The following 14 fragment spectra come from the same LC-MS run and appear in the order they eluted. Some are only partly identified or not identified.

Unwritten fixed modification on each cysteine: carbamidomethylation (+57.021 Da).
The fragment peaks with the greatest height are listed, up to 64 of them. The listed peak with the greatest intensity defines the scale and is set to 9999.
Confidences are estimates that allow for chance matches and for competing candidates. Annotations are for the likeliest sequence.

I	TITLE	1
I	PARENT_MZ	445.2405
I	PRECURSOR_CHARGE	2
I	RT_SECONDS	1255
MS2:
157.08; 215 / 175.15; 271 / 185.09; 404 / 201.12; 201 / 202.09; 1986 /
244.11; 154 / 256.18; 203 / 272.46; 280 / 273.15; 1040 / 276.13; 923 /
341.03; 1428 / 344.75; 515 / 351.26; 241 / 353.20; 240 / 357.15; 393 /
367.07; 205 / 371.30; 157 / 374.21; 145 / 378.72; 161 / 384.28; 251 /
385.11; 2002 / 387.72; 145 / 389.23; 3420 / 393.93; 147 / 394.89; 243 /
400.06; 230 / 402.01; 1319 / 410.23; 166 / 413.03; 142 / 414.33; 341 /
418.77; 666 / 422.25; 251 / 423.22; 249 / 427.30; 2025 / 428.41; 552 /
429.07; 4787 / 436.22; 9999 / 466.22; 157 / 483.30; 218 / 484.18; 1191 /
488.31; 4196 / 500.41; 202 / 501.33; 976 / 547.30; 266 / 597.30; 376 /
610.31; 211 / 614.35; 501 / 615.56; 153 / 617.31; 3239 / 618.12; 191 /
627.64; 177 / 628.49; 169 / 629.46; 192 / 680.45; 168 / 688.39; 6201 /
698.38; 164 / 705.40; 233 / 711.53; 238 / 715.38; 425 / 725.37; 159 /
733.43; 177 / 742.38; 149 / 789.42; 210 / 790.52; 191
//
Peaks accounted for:
- y1, 175.15
- y2, 276.13
- y3, 389.23
- y4, 488.31
- y5, 617.31
- y6, 688.39
- y6^2, 344.75
- b2, 202.09
- b3, 273.15
- b5, 501.33
- b6, 614.35
- b7, 715.38
- y1-18, 157.08
- b2-17, 185.09
- b3-17, 256.18
- b4-18, 384.28
- b4-17, 385.11
- b5-18, 483.30
- b5-17, 484.18
- b6-17, 597.30
- y7^2 or b4, 402.01
- precursor-18^2, 436.22
- y5 iso1, 618.12
Possible sequences:
  SNAEVLTR | confident
Theoretical neutral mass: 888.4665 Da
Matched intensity: 70%
Backbone bonds with an ion: 6 of 7
Observed mass: 888.466 Da

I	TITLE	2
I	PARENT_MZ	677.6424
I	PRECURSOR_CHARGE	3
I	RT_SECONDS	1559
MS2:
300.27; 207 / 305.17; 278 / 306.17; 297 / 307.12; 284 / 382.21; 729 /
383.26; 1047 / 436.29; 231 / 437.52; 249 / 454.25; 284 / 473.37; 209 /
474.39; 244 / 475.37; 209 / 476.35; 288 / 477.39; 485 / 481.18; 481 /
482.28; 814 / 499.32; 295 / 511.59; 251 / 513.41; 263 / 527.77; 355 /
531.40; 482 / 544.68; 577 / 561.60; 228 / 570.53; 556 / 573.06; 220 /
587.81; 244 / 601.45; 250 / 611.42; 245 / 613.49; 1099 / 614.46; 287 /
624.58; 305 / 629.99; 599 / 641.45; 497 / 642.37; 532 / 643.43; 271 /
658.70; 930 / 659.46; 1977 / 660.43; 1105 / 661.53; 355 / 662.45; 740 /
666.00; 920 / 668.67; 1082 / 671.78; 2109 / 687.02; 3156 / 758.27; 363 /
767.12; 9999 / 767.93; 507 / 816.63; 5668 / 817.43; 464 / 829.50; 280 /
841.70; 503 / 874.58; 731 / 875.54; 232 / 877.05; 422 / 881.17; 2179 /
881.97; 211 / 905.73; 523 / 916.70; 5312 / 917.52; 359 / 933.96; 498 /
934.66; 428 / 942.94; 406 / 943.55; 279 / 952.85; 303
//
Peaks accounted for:
- y6, 531.40
- y7, 662.45
- y9, 874.58
- y15^2, 658.70
- y16^2, 687.02
- y17^2, 767.12
- y18^2, 816.63
- y19^2, 881.17
- y20^2, 916.70
- b5, 499.32
- b6, 659.46
- b4-17, 383.26
- b5-17, 482.28
- precursor-18^3, 671.78
- b6 iso1, 660.43
- y9 iso1, 875.54
Possible sequences:
  QAAEVCGGGGGGRPDMAQAGGK | confident
Theoretical neutral mass: 2029.9058 Da
Matched intensity: 66%
Backbone bonds with an ion: 9 of 21
Observed mass: 2029.905 Da

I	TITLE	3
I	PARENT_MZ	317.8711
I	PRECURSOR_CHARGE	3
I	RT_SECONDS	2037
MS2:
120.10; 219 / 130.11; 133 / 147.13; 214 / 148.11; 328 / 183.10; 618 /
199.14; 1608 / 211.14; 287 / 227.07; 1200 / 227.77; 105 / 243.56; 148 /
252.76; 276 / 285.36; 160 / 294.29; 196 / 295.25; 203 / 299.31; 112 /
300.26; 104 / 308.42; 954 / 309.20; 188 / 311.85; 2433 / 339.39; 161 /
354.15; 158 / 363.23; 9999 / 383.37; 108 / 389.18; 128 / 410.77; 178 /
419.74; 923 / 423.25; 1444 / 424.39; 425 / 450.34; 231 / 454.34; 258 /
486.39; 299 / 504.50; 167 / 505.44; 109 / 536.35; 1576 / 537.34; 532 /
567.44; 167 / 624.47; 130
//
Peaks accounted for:
- y1, 147.13
- y4, 454.34
- y7^2, 363.23
- y8^2, 419.74
- b2, 227.07
- a2, 199.14
- precursor-18^3, 311.85
Possible sequences:
  LITGIAHVK | confident
Theoretical neutral mass: 950.5913 Da
Matched intensity: 63%
Backbone bonds with an ion: 4 of 8
Observed mass: 950.591 Da

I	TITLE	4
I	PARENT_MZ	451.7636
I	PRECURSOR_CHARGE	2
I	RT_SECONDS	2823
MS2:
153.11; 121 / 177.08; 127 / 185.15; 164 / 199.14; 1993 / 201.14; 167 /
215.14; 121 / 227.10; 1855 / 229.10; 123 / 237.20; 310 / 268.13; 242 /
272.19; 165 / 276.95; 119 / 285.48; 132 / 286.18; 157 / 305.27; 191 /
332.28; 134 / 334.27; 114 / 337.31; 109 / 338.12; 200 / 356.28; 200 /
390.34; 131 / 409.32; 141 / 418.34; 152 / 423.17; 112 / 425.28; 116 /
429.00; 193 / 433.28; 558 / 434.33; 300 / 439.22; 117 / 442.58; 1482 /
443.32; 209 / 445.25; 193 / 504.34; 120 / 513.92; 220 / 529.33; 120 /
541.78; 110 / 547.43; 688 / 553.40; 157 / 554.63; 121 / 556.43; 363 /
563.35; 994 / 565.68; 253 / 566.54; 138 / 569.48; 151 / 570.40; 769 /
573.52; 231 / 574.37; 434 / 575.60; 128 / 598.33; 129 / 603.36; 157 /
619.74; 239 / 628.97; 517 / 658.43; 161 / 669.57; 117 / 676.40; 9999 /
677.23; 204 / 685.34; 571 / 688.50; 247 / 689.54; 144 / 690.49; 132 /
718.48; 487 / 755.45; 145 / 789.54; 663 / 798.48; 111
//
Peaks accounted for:
- y5, 547.43
- y6, 676.40
- y7, 789.54
- b2, 227.10
- b3, 356.28
- b6, 685.34
- b3-18, 338.12
- a2, 199.14
- a5, 570.40
- precursor-18^2, 442.58
- y6 iso1, 677.23
Possible sequences:
  IIEELSAK | confident
Theoretical neutral mass: 901.5120 Da
Matched intensity: 63%
Backbone bonds with an ion: 4 of 7
Observed mass: 901.513 Da

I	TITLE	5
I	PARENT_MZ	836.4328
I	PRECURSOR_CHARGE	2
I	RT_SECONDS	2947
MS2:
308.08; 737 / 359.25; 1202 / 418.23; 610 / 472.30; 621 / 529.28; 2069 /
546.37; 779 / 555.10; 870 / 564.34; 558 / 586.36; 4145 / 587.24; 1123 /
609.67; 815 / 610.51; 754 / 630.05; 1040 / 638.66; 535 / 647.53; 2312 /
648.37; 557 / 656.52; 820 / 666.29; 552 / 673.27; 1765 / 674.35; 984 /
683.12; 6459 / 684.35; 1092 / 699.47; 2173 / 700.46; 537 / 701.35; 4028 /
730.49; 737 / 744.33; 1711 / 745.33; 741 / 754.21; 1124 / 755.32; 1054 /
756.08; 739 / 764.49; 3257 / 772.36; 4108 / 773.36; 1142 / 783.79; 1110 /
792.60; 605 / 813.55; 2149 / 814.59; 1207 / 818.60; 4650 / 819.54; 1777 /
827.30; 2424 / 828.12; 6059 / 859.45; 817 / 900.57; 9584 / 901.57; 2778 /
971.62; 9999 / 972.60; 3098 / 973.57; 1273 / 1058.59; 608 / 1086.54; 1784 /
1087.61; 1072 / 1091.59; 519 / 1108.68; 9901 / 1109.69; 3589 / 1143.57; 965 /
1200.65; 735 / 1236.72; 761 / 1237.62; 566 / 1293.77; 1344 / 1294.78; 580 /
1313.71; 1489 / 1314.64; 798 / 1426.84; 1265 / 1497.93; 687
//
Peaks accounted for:
- y3, 359.25
- y4, 472.30
- y5, 529.28
- y6, 586.36
- y7, 699.47
- y8, 813.55
- y9, 900.57
- y10, 971.62
- y11, 1108.68
- y11^2, 555.10
- y12, 1236.72
- y13, 1293.77
- y13^2, 647.53
- y14^2, 683.12
- y15^2, 764.49
- b3, 308.08
- b6, 564.34
- b7, 701.35
- b8, 772.36
- b9, 859.45
- b11, 1086.54
- b12, 1143.57
- b13, 1200.65
- b14, 1313.71
- b15, 1426.84
- b16, 1497.93
- y11-17, 1091.59
- b5-18, 418.23
- b6-18, 546.37
- a7, 673.27
- a11, 1058.59
- precursor-18^2, 827.30
- y6 iso1, 587.24
- y7 iso1, 700.46
- b8 iso1, 773.36
- y8 iso1, 814.59
- y9 iso1, 901.57
- y10 iso1, 972.60
- b11 iso1, 1087.61
- y11 iso1, 1109.69
- y12 iso1, 1237.62
- y13 iso1, 1294.78
- b14 iso1, 1314.64
Possible sequences:
  SGYAGQHASNLGGIIAR | confident
Theoretical neutral mass: 1670.8489 Da
Matched intensity: 77%
Backbone bonds with an ion: 15 of 16
Observed mass: 1670.851 Da

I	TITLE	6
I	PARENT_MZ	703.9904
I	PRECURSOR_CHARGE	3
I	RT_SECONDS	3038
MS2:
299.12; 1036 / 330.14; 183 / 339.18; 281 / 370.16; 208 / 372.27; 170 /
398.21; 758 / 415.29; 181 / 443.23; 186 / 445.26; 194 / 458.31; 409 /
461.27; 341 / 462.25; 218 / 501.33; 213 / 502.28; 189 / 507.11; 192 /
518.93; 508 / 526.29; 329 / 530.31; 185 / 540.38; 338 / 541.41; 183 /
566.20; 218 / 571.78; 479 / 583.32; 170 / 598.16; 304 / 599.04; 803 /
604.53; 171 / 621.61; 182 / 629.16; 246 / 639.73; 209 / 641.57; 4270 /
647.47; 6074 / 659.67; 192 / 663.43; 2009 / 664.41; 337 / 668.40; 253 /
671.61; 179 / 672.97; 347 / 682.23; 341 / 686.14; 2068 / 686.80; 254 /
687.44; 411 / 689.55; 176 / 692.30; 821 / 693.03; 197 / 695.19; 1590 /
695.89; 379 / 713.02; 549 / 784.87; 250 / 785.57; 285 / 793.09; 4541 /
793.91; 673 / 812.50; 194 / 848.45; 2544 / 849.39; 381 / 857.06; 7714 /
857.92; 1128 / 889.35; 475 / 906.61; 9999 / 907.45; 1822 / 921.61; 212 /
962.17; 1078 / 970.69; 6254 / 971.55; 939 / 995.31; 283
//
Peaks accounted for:
- y4, 501.33
- y7, 921.61
- y7^2, 461.27
- y8^2, 518.93
- y9^2, 599.04
- y10^2, 663.43
- y11^2, 713.02
- y12^2, 793.09
- y13^2, 857.06
- y14^2, 906.61
- y15^2, 970.69
- y15^3, 647.47
- b3, 299.12
- b4, 398.21
- b5, 526.29
- b6, 686.14
Possible sequences:
  GIQVQCVECDYKEEPQK | confident
Theoretical neutral mass: 2108.9507 Da
Matched intensity: 64%
Backbone bonds with an ion: 10 of 16
Observed mass: 2108.949 Da

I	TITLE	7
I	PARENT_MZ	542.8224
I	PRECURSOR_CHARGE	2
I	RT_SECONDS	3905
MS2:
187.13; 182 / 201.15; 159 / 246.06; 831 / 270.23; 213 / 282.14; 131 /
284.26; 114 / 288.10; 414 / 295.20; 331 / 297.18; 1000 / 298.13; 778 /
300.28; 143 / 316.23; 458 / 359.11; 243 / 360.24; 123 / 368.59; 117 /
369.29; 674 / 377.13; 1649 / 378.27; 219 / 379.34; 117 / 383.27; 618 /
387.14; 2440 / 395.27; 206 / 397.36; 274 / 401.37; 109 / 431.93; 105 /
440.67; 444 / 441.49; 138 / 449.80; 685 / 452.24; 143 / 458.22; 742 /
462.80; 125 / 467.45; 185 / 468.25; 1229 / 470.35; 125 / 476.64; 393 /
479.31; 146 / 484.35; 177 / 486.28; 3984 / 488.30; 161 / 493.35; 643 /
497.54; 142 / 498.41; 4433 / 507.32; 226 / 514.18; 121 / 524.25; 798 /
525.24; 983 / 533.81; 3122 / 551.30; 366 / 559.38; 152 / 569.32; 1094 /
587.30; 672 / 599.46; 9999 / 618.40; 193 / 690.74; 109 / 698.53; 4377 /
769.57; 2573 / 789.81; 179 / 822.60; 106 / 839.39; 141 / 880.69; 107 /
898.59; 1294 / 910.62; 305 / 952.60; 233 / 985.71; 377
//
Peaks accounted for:
- y4, 498.41
- y5, 599.46
- y6, 698.53
- y7, 769.57
- y8, 898.59
- y8^2, 449.80
- y9, 985.71
- y9^2, 493.35
- b3, 316.23
- b4, 387.14
- b5, 486.28
- b6, 587.30
- b9, 910.62
- y2-18, 270.23
- y3-18, 383.27
- b4-18, 369.29
- b5-18, 468.25
- b6-18, 569.32
- precursor-18^2, 533.81
Possible sequences:
  VSEAVTPLLR | confident
Theoretical neutral mass: 1083.6288 Da
Matched intensity: 74%
Backbone bonds with an ion: 7 of 9
Observed mass: 1083.630 Da

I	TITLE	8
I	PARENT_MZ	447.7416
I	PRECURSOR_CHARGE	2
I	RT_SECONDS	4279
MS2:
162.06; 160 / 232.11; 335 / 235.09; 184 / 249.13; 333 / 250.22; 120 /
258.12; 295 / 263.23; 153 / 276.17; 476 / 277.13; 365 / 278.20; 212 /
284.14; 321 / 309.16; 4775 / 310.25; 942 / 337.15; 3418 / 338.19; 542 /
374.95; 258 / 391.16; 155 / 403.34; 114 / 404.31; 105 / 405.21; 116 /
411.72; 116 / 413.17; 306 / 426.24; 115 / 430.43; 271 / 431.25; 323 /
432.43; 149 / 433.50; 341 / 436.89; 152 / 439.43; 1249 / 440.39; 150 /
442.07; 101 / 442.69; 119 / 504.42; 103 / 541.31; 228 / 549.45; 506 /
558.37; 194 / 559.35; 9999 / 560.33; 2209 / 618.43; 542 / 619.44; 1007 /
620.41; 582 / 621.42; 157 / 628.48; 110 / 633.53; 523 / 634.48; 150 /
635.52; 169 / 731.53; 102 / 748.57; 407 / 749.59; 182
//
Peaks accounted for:
- y5, 618.43
- b6, 748.57
- a2, 249.13
- b6 iso1, 749.59
Possible sequences:
  FENLLMK | probable
Theoretical neutral mass: 893.4681 Da
Matched intensity: 4%
Backbone bonds with an ion: 2 of 6
Observed mass: 893.469 Da

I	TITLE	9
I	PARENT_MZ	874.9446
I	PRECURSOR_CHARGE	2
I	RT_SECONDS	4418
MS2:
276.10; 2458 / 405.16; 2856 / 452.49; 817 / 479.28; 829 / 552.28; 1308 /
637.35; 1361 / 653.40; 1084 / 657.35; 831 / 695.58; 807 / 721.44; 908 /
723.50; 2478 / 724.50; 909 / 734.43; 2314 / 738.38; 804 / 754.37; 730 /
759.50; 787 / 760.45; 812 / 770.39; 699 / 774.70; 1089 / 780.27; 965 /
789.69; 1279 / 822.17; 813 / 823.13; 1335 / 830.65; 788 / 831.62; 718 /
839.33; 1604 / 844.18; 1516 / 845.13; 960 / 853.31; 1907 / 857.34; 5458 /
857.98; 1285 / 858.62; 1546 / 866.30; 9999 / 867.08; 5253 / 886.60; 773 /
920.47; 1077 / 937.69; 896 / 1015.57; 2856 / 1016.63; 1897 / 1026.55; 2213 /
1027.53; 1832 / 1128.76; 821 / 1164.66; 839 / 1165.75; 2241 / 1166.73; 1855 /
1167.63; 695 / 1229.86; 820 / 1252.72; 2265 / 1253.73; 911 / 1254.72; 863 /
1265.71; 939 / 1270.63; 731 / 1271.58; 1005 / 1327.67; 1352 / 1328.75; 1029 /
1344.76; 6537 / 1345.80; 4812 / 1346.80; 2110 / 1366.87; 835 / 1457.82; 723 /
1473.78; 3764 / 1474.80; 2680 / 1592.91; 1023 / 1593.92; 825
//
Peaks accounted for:
- y2, 276.10
- y3, 405.16
- y6, 734.43
- y8, 1026.55
- y10, 1252.72
- y13, 1592.91
- b6, 723.50
- b7, 886.60
- b8, 1015.57
- b9, 1128.76
- b10, 1229.86
- b11, 1344.76
- b12, 1473.78
- b4-18, 479.28
- b11-17, 1327.67
- precursor-18^2, 866.30
- b6 iso1, 724.50
- b8 iso1, 1016.63
- y8 iso1, 1027.53
- y10 iso1, 1253.73
- b11-17 iso1, 1328.75
- b11 iso1, 1345.80
- b12 iso1, 1474.80
- y13 iso1, 1593.92
Possible sequences:
  RLNLPEYEITDETR | confident
Theoretical neutral mass: 1747.8741 Da
Matched intensity: 53%
Backbone bonds with an ion: 9 of 13
Observed mass: 1747.875 Da

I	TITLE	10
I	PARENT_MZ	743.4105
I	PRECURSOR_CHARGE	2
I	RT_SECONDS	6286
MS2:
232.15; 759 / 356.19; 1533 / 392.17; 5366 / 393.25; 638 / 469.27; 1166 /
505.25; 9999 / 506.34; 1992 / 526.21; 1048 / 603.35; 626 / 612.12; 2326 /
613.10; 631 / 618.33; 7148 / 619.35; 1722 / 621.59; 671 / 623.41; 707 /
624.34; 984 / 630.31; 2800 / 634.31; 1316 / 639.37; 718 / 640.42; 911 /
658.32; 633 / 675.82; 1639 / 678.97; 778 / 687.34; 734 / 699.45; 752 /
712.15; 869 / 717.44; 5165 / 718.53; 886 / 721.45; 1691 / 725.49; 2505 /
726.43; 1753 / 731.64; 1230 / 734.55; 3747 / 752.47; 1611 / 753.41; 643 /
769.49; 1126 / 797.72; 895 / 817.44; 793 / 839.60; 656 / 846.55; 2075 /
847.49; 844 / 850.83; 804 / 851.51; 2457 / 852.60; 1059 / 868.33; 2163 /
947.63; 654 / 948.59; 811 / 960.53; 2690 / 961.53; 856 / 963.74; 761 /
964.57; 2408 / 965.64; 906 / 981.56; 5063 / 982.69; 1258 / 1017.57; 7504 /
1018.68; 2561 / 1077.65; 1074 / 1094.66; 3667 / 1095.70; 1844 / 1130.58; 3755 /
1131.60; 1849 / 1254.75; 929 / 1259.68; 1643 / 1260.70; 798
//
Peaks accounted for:
- y2, 232.15
- y3, 392.17
- y4, 505.25
- y5, 618.33
- y6, 717.44
- y7, 846.55
- y8, 960.53
- y9, 1017.57
- y10, 1130.58
- y11, 1259.68
- y11^2, 630.31
- y12^2, 687.34
- b3, 356.19
- b4, 469.27
- b5, 526.21
- b6, 640.42
- b7, 769.49
- b9, 981.56
- b10, 1094.66
- b11, 1254.75
- y6-18, 699.45
- b6-17, 623.41
- b7-17, 752.47
- b8-17, 851.51
- b9-17, 964.57
- b10-17, 1077.65
- precursor-18^2, 734.55
- y3 iso1, 393.25
- y4 iso1, 506.34
- y5 iso1, 619.35
- y6 iso1, 718.53
- b7-17 iso1, 753.41
- y7 iso1, 847.49
- b8-17 iso1, 852.60
- y8 iso1, 961.53
- b9-17 iso1, 965.64
- b9 iso1, 982.69
- y9 iso1, 1018.68
- b10 iso1, 1095.70
- y10 iso1, 1131.60
- y11 iso1, 1260.70
Possible sequences:
  LLELGNEVIICGR | possible
  LLEIGNEVIICGR | possible
The I/L forms fit the peaks equally well.
Observed mass: 1484.806 Da

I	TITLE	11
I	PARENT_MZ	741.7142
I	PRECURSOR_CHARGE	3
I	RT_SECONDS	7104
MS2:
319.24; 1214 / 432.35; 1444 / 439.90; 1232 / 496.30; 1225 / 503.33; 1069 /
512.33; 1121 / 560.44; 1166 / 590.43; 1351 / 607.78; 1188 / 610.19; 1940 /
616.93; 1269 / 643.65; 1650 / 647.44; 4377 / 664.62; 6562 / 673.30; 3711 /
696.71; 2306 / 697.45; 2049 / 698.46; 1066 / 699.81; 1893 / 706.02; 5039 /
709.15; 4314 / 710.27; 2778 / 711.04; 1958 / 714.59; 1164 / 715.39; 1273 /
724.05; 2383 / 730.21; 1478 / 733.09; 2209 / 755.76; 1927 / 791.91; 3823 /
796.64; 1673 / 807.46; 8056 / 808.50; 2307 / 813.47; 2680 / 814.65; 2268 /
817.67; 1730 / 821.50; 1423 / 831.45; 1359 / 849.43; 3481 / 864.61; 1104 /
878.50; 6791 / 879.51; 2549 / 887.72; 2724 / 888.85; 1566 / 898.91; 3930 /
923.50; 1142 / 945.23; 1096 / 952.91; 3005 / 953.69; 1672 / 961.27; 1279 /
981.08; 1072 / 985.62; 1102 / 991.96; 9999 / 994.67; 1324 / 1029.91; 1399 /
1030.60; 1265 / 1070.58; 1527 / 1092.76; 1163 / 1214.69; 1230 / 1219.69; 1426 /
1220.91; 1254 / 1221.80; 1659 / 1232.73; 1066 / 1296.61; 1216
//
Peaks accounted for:
- y3, 319.24
- y4, 432.35
- y5, 503.33
- y6, 590.43
- y7, 647.44
- y8, 807.46
- y9, 878.50
- y9^2, 439.90
- y10^2, 496.30
- y11, 1092.76
- y13, 1296.61
- y15^2, 706.02
- y16^2, 755.76
- b9, 813.47
- b14, 1232.73
- b14^2, 616.93
- b15^2, 673.30
- b16^2, 709.15
- b18^2, 817.67
- b21^2, 952.91
- b14-18, 1214.69
- b15-18^2, 664.62
- b22-18^2, 994.67
- y8 iso1, 808.50
- y9 iso1, 879.51
Possible sequences:
  GMLGANGIVGGGFTLACGSALTAK | confident
Theoretical neutral mass: 2222.1188 Da
Matched intensity: 47%
Backbone bonds with an ion: 12 of 23
Observed mass: 2222.121 Da

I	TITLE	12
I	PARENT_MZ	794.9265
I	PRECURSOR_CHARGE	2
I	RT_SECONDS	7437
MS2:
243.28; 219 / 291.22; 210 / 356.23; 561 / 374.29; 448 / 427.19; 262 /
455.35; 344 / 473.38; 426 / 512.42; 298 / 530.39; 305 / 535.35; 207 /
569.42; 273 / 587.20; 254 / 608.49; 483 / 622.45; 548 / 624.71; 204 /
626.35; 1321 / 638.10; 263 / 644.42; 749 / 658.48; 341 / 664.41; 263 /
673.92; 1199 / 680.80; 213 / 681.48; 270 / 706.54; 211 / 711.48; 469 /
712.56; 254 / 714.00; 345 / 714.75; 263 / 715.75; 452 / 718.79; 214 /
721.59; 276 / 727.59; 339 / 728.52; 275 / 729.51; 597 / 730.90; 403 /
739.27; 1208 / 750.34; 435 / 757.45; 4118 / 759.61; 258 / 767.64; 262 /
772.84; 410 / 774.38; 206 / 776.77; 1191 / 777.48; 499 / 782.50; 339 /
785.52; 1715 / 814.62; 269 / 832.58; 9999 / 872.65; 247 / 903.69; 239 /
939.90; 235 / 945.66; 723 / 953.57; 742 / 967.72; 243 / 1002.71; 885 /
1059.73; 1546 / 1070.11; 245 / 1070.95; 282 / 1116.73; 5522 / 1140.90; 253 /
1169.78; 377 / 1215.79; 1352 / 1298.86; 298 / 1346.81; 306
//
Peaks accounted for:
- y3, 291.22
- y5, 535.35
- y6, 622.45
- y8, 832.58
- y9, 945.66
- y10, 1002.71
- y11, 1059.73
- y12, 1116.73
- y13, 1215.79
- y13^2, 608.49
- y14, 1346.81
- y14^2, 673.92
- b2, 243.28
- b3, 374.29
- b4, 473.38
- b5, 530.39
- b7, 644.42
- b8, 757.45
- b10, 967.72
- b13, 1298.86
- y8-18, 814.62
- b3-18, 356.23
- b4-18, 455.35
- b5-18, 512.42
- b6-18, 569.42
- b7-18, 626.35
- a8, 729.51
- precursor-18^2, 785.52
Possible sequences:
  EIMVGGGIPLSLMGSK | confident
Theoretical neutral mass: 1587.8364 Da
Matched intensity: 73%
Backbone bonds with an ion: 10 of 15
Observed mass: 1587.838 Da

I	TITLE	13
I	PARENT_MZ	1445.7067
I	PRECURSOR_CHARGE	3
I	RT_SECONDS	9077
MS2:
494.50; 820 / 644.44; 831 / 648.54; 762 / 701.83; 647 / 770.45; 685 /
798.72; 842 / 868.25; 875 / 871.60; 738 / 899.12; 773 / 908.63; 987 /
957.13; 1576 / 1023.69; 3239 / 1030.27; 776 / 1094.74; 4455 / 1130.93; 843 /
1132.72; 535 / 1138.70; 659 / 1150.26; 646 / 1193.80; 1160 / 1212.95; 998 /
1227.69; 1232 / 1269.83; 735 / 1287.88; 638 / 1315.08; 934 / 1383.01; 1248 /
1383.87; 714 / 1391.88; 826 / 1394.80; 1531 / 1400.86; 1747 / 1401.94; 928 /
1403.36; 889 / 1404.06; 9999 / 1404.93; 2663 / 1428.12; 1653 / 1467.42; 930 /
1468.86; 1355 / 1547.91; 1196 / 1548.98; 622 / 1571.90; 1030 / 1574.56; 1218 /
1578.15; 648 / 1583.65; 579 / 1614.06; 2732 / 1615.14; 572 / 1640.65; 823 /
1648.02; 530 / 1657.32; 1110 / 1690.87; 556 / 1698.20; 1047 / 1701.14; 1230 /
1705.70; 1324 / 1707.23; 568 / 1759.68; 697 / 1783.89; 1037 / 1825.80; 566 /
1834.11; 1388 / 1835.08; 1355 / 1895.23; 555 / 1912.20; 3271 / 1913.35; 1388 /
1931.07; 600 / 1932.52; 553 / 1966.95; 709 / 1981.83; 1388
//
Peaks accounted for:
- y8, 908.63
- y9, 1023.69
- y10, 1094.74
- y11, 1193.80
- y13, 1404.06
- y15, 1614.06
- y16, 1701.14
- y18, 1912.20
- y19^2, 1030.27
- y25^2, 1394.80
- b7, 770.45
- b8, 871.60
- b12, 1287.88
- b12^2, 644.44
- b13, 1400.86
- b14, 1547.91
- b17, 1834.11
- b21^2, 1212.95
- b28^2, 1571.90
- b30^2, 1657.32
- y18-17, 1895.23
- b12-18, 1269.83
- b30-18^2, 1648.02
- b31-18^2, 1705.70
- b13 iso1, 1401.94
- y13 iso1, 1404.93
- b14 iso1, 1548.98
- y15 iso1, 1615.14
- b17 iso1, 1835.08
- y18 iso1, 1913.35
Possible sequences:
  DGAYLHITSNNTIFGTQWQEFPNSPIPLVADMSSDILSR | probable
Theoretical neutral mass: 4334.0954 Da
Matched intensity: 63%
Backbone bonds with an ion: 15 of 38
Observed mass: 4334.098 Da

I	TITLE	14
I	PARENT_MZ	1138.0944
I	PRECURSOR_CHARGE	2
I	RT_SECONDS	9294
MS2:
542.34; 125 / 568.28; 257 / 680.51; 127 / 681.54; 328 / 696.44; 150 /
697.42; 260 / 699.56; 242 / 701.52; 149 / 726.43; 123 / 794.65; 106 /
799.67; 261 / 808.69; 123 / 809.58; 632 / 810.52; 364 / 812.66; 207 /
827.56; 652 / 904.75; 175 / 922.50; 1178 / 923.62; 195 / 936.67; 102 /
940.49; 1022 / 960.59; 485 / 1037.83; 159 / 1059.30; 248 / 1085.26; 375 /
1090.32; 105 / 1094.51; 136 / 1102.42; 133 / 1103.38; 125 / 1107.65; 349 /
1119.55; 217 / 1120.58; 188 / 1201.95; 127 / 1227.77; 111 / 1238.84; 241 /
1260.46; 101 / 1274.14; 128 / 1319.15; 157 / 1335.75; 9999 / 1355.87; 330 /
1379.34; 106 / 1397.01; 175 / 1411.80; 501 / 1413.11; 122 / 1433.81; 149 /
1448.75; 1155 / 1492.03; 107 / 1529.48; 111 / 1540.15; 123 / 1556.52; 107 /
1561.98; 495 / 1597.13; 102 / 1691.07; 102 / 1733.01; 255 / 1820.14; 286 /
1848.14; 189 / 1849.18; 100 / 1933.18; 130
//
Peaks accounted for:
- y8, 960.59
- y9, 1107.65
- y10, 1238.84
- y11, 1335.75
- y12, 1448.75
- y13, 1561.98
- y15, 1820.14
- b7, 827.56
- b8, 940.49
- b5-17, 568.28
- b6-17, 697.42
- b7-18, 809.58
- b8-18, 922.50
- a7, 799.67
Possible sequences:
  QLTIEELIPMFSEWAQLAR | confident
Theoretical neutral mass: 2274.1718 Da
Matched intensity: 70%
Backbone bonds with an ion: 7 of 18
Observed mass: 2274.174 Da

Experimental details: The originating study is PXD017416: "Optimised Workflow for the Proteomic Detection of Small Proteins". Sampled organism(s): Bacillus subtilis subsp. subtilis str. 168. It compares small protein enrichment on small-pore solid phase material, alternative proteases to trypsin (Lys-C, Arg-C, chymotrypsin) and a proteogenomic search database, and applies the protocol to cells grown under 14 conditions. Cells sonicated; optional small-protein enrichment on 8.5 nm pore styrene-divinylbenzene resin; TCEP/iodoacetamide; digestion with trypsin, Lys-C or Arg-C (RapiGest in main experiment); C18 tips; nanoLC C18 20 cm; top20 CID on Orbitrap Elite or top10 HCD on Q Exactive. Conditions of this sample: strain: 168 trp+; material: cells; extract: trypsin digest; method: LTQ Orbitrap Elite, CID. Peptides were produced with trypsin as the protease. MS/MS fragmentation: CID. MS2 resolution: low (0.5 m/z tolerance).